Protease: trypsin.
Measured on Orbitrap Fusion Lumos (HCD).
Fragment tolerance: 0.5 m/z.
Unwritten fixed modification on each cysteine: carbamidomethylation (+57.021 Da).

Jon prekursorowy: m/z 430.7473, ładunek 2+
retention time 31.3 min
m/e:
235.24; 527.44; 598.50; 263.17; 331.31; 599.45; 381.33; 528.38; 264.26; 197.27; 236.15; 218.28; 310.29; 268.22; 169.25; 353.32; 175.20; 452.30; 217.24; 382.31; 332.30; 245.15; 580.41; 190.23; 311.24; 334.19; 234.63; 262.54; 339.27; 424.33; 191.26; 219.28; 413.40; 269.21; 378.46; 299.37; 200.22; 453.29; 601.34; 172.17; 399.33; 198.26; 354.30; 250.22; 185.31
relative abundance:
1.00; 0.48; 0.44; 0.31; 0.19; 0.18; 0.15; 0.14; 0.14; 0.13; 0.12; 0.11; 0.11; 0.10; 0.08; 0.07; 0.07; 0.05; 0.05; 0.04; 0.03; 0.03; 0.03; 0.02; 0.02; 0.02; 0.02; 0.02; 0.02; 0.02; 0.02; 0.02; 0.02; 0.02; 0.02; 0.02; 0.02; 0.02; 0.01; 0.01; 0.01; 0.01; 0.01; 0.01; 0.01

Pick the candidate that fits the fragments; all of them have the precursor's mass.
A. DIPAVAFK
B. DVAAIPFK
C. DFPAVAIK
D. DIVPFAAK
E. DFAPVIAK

Answer: E
The b and y ion matches total 1 for A, 0 for B, 5 for C, 1 for D and 8 for E.

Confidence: 95%
Peak annotations: 235.24 a2 | 527.44 y5 | 598.50 y6 | 263.17 b2 | 331.31 y3 | 599.45 y6 isotope | 528.38 y5 isotope | 218.28 y2 | 245.15 b2-18 | 580.41 y6-18 | 334.19 b3